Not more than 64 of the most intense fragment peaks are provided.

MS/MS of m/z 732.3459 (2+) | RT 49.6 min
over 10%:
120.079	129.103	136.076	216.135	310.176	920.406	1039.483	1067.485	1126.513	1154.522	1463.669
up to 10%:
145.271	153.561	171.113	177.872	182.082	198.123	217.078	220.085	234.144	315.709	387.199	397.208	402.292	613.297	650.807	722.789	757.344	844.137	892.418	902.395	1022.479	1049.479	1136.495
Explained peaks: 120.079 [Imm-F] | 136.076 [Imm-Y] | 182.082 [y1] | 198.123 [SK-H2O internal] | 216.135 [SK internal] | 310.176 [y2] | 387.199 [b3] | 397.208 [y3] | 613.297 [b5] | 757.344 [b7] | 892.418 [a8] | 902.395 [b8-H2O] | 920.406 [b8] | 1039.483 [a9] | 1049.479 [b9-H2O] | 1067.485 [b9] | 1126.513 [a10] | 1136.495 [b10-H2O] | 1154.522 [b10]
Sequence: ETRPEGSYFSKY (99%)
PTMs: none
Formula: C66H94N16O22
Monoisotopic mass: 1462.6729 Da
Matched intensity: 64%
Bond coverage: 7 of 11
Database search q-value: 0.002
Taxon: Homo sapiens
Precursor neutral mass: 1462.677 Da
Residues whose order the peaks leave open: E1-R3, P4-E5, G6-S7

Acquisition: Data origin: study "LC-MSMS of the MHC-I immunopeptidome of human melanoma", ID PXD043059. Species: Homo sapiens. The sample: extract: MHC class I immunoprecipitated peptides. The spectra come from peptides that were not subjected to protease digestion. Which instrument? orbitrap.